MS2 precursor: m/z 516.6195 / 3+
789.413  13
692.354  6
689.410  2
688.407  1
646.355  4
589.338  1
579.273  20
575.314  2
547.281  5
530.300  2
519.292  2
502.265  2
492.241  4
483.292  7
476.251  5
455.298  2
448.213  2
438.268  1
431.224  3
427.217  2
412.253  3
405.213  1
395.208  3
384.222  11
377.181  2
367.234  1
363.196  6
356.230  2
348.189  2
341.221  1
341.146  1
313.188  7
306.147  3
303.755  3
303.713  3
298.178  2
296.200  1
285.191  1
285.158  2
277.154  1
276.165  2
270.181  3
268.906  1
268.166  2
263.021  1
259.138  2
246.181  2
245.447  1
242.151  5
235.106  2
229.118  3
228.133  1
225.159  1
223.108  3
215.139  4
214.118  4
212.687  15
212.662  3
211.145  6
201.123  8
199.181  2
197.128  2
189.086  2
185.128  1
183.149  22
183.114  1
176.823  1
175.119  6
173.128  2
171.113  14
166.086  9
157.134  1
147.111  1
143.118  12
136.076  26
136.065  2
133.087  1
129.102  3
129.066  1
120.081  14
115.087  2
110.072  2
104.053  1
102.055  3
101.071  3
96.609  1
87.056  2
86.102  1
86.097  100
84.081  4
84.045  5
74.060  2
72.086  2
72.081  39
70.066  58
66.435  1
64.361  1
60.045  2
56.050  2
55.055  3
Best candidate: VAVAAAYLPLSESTR
Certainty: 99%
Alternative assignments: -
Bonds covered: 13 of 14; Neutral mass: 1546.837 Da
Assignments: S immonium at 60.045, P immonium at 70.066, V immonium at 72.081, T immonium at 74.060, E-H2O immonium at 84.045, L/I immonium at 86.097, E immonium at 102.055, Y immonium at 136.076, a2 at 143.118, b2 at 171.113, internal LS-CO at 173.128, y1 at 175.119, internal LS-H2O at 183.114, internal LP-CO at 183.149, internal ST at 189.086, internal LS at 201.123, internal LP at 211.145, internal AAA at 214.118, internal AY at 235.106, internal AVA at 242.151, y2-NH3 at 259.138, b3 at 270.181, y2 at 276.165, internal YL at 277.154, internal PLS at 298.178, internal AAY at 306.147, internal AVAA at 313.188, b4 at 341.221, internal AYL at 348.189, y3 at 363.196, internal AAAY at 377.181, y7++ at 395.208, b5 at 412.253, internal PLSE at 427.217, a6 at 455.298, b6 at 483.292, y4 at 492.241, y5 at 579.273, b7 at 646.355, y6 at 692.354, y7 at 789.413

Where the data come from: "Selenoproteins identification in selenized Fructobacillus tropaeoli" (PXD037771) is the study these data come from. The biological source of the sample is Fructobacillus tropaeoli. Conditions of this sample: strain: CRL 2034; material: cell-free extract; medium: MRSf; time: 24 h growth; extract: size-exclusion chromatography selenium peak fraction, trypsin digest. Protein cleavage by trypsin. For these measurements the instrument was Q Exactive HF and fragmentation was done by HCD.